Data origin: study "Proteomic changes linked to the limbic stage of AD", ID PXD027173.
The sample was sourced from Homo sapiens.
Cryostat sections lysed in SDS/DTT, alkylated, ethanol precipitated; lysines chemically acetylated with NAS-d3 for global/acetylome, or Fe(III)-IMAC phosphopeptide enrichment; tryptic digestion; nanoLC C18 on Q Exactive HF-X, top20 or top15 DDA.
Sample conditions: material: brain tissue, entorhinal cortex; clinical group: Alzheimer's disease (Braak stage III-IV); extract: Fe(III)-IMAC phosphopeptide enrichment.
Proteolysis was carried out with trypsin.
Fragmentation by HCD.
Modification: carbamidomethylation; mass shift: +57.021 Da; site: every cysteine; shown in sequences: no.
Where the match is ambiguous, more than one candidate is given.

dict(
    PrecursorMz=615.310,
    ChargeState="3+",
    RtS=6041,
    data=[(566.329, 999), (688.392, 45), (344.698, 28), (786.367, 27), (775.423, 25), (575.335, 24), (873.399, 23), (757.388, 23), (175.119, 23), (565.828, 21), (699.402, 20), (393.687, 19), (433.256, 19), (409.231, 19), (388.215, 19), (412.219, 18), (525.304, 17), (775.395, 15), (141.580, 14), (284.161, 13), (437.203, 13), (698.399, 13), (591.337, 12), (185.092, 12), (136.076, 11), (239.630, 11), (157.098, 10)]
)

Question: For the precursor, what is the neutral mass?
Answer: Take the m/z, subtract 1.00728, multiply what remains by 3, and you get 1842.908 Da.

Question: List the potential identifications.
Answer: SPQVLYSPVSPLS[+79.9663]PHR
How sure: 0.99

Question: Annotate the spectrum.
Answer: y6-H3PO4 at 688.392 | y6-H3PO4 2+ at 344.698 | y6 at 786.367 | y7-H3PO4 at 775.423 | y7 at 873.399 | b7-H2O at 757.388 | y1 at 175.119 | y6 2+ at 393.687 | y3 at 409.231 | y7-H3PO4 2+ at 388.215 | b4 at 412.219 | b5 at 525.304 | b7 at 775.395 | int. SPV at 284.161 | y7 2+ at 437.203 | y5-H3PO4 at 591.337 | b2 at 185.092 | imm. Y at 136.076 | y4-H3PO4 2+ at 239.630 | a2 at 157.098

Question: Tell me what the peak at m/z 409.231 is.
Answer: m/z 409.231 represents y3, namely the last 3 residues (PHR), charge 1+.

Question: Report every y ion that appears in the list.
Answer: y1, y3, y6 and y7.

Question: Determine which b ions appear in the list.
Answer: b2, b4, b5 and b7.

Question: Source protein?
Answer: Protein bassoon (BSN, Q9UPA5), residues 2790 to 2805.